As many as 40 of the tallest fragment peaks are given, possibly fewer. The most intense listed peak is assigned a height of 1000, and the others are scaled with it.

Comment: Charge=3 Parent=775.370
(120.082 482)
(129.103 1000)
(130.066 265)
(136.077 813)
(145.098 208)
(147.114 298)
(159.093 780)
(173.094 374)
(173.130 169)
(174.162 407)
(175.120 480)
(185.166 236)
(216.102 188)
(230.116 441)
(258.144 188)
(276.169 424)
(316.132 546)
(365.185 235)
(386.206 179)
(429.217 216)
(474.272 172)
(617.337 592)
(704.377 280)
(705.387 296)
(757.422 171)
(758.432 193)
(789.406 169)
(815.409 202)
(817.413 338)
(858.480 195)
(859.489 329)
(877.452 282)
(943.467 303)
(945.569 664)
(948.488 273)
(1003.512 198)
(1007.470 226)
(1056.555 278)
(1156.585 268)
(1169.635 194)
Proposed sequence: KPDYLPYAEDESVDDLAQQK (prob. 0.90)
PTMs: none
Chemical formula: C102H154N24O38
Explained intensity: 32%
Residues the ladder does not order: K1-L5, P6-Y7, E9-E11, S12-V13, D14-L16, A17-Q19
Peak labels: y1-H2O 129.103, immonium Y 136.077, b5 617.337, y7 817.413, y1 147.114, b7 877.452, b8 948.488, y9 1003.512, y2-NH3 258.144, y3-NH3 386.206, y4 474.272

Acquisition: The material is from Homo sapiens. The sample: strain: Jurkat clone E6-1; material: cells; medium: RPMI-1640 with 10% FBS. The proteins underwent trypsin digestion. Acquisition was done on Q Exactive. Where isotope peaks gave a fragment's charge, it was converted to its singly charged m/z.